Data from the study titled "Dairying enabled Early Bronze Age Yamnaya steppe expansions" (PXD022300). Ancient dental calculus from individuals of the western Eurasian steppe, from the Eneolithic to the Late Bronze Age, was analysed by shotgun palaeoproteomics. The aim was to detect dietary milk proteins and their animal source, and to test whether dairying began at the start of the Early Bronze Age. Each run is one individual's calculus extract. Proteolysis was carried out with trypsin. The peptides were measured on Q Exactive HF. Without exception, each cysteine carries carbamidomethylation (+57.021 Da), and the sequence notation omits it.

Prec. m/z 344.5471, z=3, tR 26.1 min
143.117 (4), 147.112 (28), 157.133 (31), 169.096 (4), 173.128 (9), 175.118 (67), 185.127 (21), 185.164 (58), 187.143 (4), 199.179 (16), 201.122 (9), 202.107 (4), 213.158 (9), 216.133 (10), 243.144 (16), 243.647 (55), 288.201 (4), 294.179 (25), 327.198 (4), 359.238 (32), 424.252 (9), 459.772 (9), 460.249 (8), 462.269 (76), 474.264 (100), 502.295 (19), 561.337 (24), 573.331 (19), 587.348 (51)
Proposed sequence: IAASKVPAFK, probability 99%
Mods: none
Measured neutral mass: 1030.619 Da
Interpreted peaks: y1 (147.112); a2 (157.133); b2 (185.127); y2 (294.179); y8++ (424.252); y9++ (459.772); y4 (462.269); y5 (561.337)